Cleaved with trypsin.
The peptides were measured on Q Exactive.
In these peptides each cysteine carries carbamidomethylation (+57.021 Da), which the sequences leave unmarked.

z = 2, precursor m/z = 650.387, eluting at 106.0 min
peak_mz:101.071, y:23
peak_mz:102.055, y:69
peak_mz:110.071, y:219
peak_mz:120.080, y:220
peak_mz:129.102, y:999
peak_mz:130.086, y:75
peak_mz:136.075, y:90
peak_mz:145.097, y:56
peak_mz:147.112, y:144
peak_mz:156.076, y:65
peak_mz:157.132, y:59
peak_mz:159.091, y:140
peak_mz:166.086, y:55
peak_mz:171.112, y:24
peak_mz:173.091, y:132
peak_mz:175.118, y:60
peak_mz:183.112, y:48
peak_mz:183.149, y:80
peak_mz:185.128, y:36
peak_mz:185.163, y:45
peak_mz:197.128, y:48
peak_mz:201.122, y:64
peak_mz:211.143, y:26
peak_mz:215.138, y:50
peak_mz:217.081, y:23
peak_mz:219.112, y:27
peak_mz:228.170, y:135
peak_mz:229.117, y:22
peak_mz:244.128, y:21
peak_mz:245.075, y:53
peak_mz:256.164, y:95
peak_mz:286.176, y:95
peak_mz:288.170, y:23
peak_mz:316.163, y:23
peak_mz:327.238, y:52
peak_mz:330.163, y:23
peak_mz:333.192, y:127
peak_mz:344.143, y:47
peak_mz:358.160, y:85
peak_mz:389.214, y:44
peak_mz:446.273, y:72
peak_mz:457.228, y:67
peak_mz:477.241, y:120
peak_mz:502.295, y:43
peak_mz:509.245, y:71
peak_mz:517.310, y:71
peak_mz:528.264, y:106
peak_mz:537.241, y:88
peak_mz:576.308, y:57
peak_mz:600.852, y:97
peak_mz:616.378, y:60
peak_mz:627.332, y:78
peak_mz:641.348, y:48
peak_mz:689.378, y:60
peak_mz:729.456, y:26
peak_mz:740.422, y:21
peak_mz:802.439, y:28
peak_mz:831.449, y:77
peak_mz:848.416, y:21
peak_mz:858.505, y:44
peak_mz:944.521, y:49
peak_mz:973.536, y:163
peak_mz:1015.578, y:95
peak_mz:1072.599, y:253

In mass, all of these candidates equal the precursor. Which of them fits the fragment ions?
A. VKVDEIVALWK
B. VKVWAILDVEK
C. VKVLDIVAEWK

A: VKVDEIVALWK.

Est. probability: 0.99
Identified fragments:
Imm-E: 102.055
y1-H2O: 129.102
y1-NH3: 130.086
y1: 147.112
Imm-W: 159.091
b2-NH3: 211.143
b2: 228.170
y2-NH3: 316.163
b3: 327.238
y2: 333.192
internal VDE: 344.143
internal DEI: 358.160
y3: 446.273
internal VDEI: 457.228
y4: 517.310
y10++: 600.852
y5: 616.378
y6: 729.456
y7: 858.505
y8: 973.536
y9: 1072.599
Likely interfering peptide: TAIAIDTIINQK/2 at m/z 650.88, with b2 173.091, b3 286.176, y3 389.214, y4 502.295, y7 831.449, y9 1015.578